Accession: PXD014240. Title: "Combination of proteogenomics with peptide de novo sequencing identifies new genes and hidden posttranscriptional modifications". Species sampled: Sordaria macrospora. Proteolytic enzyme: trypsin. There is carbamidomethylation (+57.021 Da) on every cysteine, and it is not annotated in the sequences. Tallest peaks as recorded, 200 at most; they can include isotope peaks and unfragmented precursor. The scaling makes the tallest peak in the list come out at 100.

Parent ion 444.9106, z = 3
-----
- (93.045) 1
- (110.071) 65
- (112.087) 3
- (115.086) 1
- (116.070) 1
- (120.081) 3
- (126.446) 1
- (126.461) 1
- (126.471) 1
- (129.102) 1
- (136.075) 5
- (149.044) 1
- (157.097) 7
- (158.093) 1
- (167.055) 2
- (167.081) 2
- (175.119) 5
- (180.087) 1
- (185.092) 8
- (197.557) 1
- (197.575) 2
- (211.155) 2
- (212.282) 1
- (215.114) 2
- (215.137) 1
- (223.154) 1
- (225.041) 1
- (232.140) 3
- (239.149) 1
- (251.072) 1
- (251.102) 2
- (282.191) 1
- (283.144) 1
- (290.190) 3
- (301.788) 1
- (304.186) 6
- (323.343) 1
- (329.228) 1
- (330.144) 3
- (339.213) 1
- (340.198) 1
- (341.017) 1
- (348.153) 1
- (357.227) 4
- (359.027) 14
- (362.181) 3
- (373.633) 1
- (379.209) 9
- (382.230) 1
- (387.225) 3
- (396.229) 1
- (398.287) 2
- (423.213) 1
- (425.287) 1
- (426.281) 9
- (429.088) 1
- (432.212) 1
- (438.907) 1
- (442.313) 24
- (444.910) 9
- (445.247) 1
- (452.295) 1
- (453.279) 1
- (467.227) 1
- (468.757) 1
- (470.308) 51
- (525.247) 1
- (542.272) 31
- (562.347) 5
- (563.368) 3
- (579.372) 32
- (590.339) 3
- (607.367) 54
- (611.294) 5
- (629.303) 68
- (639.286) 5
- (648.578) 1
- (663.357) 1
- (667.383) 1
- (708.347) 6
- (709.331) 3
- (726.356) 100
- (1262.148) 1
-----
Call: RVTLHPSYFGR
Conf.: confident
Formula: C61H93N19O15 | Calculated monoisotopic mass: 1331.7099 Da | Precursor mass error: +0.1 ppm | Backbone bonds with an ion: 8 of 10 | Source protein: DNA-directed RNA polymerase subunit (SMACR_04320, A0A8S9A1U9) | Position in protein: 10-20 | Protein's organism: Sordaria macrospora | Observed mass: 1331.710 Da
Ions assigned: {"110.071": "Imm-H", "112.087": "Imm-R-NH3", "120.081": "b2-NH3++", "136.075": "Imm-Y", "157.097": "internal-PS-CO", "158.093": "y1-NH3", "167.081": "internal-PS-H2O", "175.119": "y1", "185.092": "internal-PS", "215.114": "y2-NH3", "215.137": "internal-TL", "232.140": "y2", "239.149": "b2-NH3", "251.102": "internal-SY", "304.186": "b5++", "329.228": "a3", "330.144": "internal-PSY-H2O", "339.213": "b3-H2O", "340.198": "b3-NH3", "348.153": "internal-PSY", "357.227": "b3", "362.181": "y3-NH3", "379.209": "y3", "387.225": "b7-H2O++", "396.229": "b7++", "432.212": "y7++", "438.907": "precursor-H2O+++", "442.313": "a4", "444.910": "precursor+++", "445.247": "precursor+++ isotope", "452.295": "b4-H2O", "453.279": "b4-NH3", "468.757": "b8-H2O++", "470.308": "b4", "525.247": "y4-NH3", "542.272": "y4", "579.372": "a5", "590.339": "b5-NH3", "607.367": "b5", "611.294": "y5-H2O", "629.303": "y5", "708.347": "y6-H2O", "709.331": "y6-NH3", "726.356": "y6"}